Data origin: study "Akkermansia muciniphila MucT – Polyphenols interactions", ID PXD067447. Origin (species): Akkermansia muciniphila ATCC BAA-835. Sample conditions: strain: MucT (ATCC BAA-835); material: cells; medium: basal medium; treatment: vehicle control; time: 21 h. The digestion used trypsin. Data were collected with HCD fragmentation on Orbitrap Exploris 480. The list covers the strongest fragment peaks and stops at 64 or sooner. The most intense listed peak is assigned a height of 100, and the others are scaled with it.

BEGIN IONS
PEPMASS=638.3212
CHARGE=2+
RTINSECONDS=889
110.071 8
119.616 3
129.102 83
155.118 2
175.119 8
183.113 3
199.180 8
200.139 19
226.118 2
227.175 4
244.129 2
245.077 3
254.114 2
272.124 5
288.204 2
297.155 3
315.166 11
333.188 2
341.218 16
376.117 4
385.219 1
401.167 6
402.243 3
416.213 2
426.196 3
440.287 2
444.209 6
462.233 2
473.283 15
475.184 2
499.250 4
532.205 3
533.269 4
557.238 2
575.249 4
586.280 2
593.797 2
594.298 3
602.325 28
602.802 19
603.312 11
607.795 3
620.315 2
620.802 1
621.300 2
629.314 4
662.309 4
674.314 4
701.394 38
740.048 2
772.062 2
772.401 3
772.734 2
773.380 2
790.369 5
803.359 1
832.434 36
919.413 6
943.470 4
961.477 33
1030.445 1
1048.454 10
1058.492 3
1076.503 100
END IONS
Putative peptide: AKDEMVEANLR
Reliability: confident
Modified residues: none; Monoisotopic mass: 1274.6289 Da; Mass error: -0.8 ppm; Intensity explained: 63%; Bond coverage: 10 of 10; Species: Akkermansia muciniphila
Fragment assignments: 175.119 y1 | 183.113 b2-NH3 | 200.139 b2 | 244.129 int(KD) | 245.077 int(DE) | 288.204 y2 | 297.155 b3-H2O | 315.166 b3 | 376.117 int(DEM) | 385.219 y3-NH3 | 402.243 y3 | 416.213 a4 | 426.196 b4-H2O | 444.209 b4 | 473.283 y4 | 475.184 int(DEMV) | 557.238 b5-H2O | 575.249 b5 | 593.797 y10-H2O++ | 602.325 y5 | 602.802 y10++ | 629.314 prec-H2O++ | 674.314 b6 | 701.394 y6 | 803.359 b7 | 832.434 y7 | 943.470 y8-H2O | 961.477 y8 | 1058.492 y9-H2O | 1076.503 y9
Likely also present: LLEEQEAEASR/2 at m/z 637.82, with 227.175 b2 | 333.188 y3 | 462.233 y4 | 533.269 y5 | 662.309 y6 | 790.369 y7 | 919.413 y8 | 1048.454 y9